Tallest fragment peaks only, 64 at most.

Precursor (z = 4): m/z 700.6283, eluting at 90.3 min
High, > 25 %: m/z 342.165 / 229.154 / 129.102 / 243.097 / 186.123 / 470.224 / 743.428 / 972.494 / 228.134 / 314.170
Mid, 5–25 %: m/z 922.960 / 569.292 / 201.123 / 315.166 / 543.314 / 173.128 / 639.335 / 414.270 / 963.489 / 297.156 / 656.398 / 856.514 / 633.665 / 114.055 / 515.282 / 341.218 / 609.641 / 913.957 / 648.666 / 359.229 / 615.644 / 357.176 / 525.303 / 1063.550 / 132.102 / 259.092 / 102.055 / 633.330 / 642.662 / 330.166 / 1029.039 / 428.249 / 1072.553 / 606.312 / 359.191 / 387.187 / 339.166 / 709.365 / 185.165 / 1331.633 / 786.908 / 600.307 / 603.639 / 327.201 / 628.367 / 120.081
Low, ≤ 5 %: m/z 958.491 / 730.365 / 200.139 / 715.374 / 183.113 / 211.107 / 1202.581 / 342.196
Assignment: EEVKDRC(+57.02)TLAEKLGGSAVISLEGKPL
Conf.: confident
Mods: carbamidomethylation on C7
Monoisotopic mass: 2798.4848 Da
Precursor mass error: -0.2 ppm
Share of listed intensity explained: 46%
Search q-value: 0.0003
Protein: Cofilin-1 (CFL1, P23528)
Location: 141-166
Measured neutral mass: 2798.484 Da
Order not shown by the fragments: V3-C7, T8-A10, G14-A17, G23-K24
Ions assigned: 102.055 a1; 132.102 y1; 228.134 LGG internal; 229.154 y2; 259.092 b2; 297.156 EGK-H2O internal; 314.170 LAE internal; 315.166 EGK internal; 330.166 a3; 387.187 SLEG internal; 414.270 y4; 428.249 EKLG internal; 525.303 y5-H2O; 543.314 y5; 615.644 b17+++; 628.367 y19+++; 648.666 b18+++; 656.398 y6; 715.374 b20+++; 730.365 b12++; 743.428 y7; 786.908 b13++; 856.514 y8; 913.957 b17-H2O++; 922.960 b17++; 963.489 b18-H2O++; 972.494 b18++; 1029.039 b19++; 1063.550 b20-H2O++; 1072.553 b20++; 1202.581 b10; 1331.633 b11

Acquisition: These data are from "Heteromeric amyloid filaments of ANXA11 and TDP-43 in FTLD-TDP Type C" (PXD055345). Sample organism: Homo sapiens. Sample conditions: material: prefrontal cortex, sarkosyl-insoluble filament extract; clinical group: FTLD-TDP type C; extract: sarkosyl-insoluble, chymotrypsin digest; fraction: 1. Protein digestion was performed with chymotrypsin. Acquisition: HCD on Q Exactive Plus.